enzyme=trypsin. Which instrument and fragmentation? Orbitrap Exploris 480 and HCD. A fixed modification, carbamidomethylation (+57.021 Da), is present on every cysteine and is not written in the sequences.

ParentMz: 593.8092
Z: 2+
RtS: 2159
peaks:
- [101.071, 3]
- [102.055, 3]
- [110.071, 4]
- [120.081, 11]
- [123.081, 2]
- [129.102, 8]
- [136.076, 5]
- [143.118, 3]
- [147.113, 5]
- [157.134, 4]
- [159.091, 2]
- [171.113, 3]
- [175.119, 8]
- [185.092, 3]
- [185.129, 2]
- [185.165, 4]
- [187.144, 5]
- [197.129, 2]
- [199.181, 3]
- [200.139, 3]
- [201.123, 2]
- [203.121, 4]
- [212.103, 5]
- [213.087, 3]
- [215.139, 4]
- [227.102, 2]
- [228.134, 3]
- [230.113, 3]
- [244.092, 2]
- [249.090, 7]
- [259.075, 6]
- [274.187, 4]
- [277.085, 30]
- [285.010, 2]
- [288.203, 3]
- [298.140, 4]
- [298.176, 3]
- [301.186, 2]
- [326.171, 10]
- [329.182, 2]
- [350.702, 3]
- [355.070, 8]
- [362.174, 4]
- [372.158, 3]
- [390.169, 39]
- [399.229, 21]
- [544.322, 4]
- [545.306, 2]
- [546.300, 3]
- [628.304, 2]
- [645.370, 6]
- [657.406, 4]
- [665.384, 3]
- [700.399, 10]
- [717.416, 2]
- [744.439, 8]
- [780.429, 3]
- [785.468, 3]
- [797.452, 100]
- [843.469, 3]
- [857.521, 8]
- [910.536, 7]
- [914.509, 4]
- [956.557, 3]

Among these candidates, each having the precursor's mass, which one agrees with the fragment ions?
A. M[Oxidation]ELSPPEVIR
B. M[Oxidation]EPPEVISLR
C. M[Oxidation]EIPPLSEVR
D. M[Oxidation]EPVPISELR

C; M[Oxidation]EIPPLSEVR. Compare the matched b and y ions: 7 for A, 4 for B, 9 for C and 4 for D.

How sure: 99%
What each peak is:
102.055: imm(E)
175.119: y1
201.123: int(LS)
213.087: b2-CH4SO
249.090: a2
259.075: b2-H2O
274.187: y2
277.085: b2
298.176: int(PLS)
326.171: b3-CH4SO
350.702: y6++
362.174: a3
372.158: b3-H2O
390.169: b3
399.229: y7++
700.399: y6
780.429: y7-NH3
797.452: y7
910.536: y8